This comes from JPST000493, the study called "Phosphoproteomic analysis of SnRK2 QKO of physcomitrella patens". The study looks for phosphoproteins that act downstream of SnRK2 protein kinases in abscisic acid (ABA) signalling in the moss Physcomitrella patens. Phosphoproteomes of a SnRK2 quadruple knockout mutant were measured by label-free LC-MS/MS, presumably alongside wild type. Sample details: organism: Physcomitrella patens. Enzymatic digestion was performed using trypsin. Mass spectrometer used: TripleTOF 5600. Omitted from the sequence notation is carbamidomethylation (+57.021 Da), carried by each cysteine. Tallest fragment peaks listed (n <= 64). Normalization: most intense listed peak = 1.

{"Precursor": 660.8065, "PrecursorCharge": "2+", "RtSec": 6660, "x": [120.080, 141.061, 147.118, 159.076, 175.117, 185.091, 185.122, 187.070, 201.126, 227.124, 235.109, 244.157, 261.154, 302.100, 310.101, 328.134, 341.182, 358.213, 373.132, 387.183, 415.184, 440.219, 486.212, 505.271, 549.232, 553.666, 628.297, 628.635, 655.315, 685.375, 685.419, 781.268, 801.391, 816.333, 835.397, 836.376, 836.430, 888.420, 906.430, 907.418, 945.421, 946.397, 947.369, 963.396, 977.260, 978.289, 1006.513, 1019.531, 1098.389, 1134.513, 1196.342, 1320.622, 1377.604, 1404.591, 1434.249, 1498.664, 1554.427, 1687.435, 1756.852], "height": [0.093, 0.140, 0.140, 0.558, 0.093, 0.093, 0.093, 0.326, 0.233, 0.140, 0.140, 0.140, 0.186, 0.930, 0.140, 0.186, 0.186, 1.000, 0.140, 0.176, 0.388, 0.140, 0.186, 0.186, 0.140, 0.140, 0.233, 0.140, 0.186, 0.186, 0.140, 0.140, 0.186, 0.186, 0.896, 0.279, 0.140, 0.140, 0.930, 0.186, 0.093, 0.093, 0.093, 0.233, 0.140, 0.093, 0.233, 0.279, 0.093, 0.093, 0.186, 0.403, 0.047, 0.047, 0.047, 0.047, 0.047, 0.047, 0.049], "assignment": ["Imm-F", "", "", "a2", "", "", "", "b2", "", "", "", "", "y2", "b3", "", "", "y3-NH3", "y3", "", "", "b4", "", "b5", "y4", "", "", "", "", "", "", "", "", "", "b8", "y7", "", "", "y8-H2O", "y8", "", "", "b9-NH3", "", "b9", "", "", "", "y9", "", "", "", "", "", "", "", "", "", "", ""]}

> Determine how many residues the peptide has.
12 residues long.

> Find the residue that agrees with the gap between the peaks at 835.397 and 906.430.
Measured gap 71.033 versus residue mass 71.037: a match to alanine (A).

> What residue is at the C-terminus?
Lysine [K].

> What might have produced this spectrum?
DADLASNEFPNK (high)